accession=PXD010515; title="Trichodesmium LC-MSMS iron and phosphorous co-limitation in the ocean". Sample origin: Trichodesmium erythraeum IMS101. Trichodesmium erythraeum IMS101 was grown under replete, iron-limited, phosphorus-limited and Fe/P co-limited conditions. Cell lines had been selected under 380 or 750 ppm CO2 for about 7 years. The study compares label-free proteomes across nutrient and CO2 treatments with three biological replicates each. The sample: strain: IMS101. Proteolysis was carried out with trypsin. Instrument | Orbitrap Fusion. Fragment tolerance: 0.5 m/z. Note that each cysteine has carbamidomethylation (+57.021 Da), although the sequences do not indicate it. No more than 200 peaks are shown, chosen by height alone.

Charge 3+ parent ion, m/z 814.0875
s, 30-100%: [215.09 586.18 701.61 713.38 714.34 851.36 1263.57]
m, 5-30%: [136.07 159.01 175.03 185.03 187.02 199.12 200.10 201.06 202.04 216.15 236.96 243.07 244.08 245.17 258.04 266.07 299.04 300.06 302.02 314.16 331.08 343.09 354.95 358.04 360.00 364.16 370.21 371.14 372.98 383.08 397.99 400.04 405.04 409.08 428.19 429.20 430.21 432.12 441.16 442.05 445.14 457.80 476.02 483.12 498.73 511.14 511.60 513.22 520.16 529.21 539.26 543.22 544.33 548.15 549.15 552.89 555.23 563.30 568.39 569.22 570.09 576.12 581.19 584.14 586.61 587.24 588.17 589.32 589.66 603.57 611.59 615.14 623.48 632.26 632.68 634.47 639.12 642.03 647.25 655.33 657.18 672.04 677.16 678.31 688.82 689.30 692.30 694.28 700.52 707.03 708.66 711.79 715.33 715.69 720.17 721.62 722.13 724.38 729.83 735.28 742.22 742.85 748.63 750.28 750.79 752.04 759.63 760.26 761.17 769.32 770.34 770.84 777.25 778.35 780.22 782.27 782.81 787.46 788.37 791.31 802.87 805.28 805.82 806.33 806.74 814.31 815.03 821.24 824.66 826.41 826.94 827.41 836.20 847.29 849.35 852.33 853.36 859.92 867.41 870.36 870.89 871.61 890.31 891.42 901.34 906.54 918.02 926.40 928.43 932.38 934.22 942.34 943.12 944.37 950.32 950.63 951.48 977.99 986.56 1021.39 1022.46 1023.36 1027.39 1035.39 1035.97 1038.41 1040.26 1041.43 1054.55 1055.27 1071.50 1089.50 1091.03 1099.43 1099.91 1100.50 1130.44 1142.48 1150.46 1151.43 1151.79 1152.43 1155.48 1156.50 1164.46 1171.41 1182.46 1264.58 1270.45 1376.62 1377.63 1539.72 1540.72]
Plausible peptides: {"IEGADSQSLYLLEAVHKPEGQR": "99%"}
Molecular formula: C106H170N30O36
Theoretical neutral mass: 2439.2394 Da
Precursor mass error: +0.5 ppm
Explained intensity: 34%
Cleavages seen: 16 of 21
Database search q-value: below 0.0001
Protein match: Uncharacterized protein (Tery_4593, Q10W05)
Taxon: Trichodesmium erythraeum
Observed mass: 2439.241 Da
Order taken from the database: I1-E2, S6-Q7, A14-V15, P18-G20
Matched peaks: 136.07: imm Y, 175.03: y1, 215.09: a2, 243.07: b2, 300.06: b3, 343.09: y3-17 or a4, 371.14: b4, 511.14: y9^2+, 555.23: b6-18, 569.22: y5-17, 586.18: y5, 632.26: y11^2+, 688.82: y12^2+, 701.61: b13-18^2+, 713.38: b20^3+, 714.34: y6, 715.33: y6 isotope, 760.26: a8, 770.34: y13^2+ or b8-18, 826.94: y14^2+, 851.36: y7, 852.33: y7 isotope, 870.36: y15^2+, 901.34: b9, 932.38: y8-18, 977.99: y17^2+, 1021.39: y9, 1035.39: y18^2+, 1099.43: y20^2+, 1150.46: y10, 1151.43: y10 isotope, 1263.57: y11, 1264.58: y11 isotope, 1376.62: y12, 1377.63: y12 isotope, 1539.72: y13, 1540.72: y13 isotope